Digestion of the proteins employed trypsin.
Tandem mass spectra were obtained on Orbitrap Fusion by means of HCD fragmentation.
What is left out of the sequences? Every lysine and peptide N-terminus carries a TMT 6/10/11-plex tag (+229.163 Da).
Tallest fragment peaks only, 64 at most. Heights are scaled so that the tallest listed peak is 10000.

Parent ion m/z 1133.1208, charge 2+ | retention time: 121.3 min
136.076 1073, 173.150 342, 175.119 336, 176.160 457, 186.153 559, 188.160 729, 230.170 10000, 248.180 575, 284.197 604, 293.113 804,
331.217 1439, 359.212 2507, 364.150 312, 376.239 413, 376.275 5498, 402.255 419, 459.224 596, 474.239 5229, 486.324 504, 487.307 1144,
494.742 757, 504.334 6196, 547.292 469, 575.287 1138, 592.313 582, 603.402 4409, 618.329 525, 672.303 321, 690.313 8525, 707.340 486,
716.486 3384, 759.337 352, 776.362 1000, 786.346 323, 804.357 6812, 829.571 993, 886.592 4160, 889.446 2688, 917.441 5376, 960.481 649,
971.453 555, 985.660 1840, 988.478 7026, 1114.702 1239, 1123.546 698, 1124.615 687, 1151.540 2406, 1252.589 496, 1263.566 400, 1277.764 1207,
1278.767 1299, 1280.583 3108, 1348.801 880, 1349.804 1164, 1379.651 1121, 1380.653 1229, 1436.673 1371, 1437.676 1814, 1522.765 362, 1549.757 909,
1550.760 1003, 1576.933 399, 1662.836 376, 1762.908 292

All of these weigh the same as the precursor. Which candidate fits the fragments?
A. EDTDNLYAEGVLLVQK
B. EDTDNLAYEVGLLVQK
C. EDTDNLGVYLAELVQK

Candidate B. A count of matched b and y ions gives 19 for A, 23 for B and 13 for C.

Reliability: 0.99
Annotation:
136.076 → Y immonium
230.170 → intact tag
284.197 → internal GLL
293.113 → internal YE
331.217 → a1
359.212 → b1
364.150 → internal AYE
376.275 → y1
474.239 → b2
486.324 → y2-H2O
487.307 → y2-NH3
504.334 → y2
547.292 → a3
575.287 → b3
603.402 → y3
672.303 → b4-H2O
690.313 → b4
716.486 → y4
776.362 → a5
786.346 → b5-H2O
804.357 → b5
829.571 → y5
886.592 → y6
889.446 → a6
917.441 → b6
960.481 → a7
971.453 → b7-NH3
985.660 → y7
988.478 → b7
1114.702 → y8
1123.546 → a8
1124.615 → precursor-NH3 2+
1151.540 → b8
1252.589 → a9
1263.566 → b9-NH3
1277.764 → y9
1278.767 → y9 M+1
1280.583 → b9
1348.801 → y10
1349.804 → y10 M+1
1379.651 → b10
1380.653 → b10 M+1
1436.673 → b11
1437.676 → b11 M+1
1549.757 → b12
1550.760 → b12 M+1
1662.836 → b13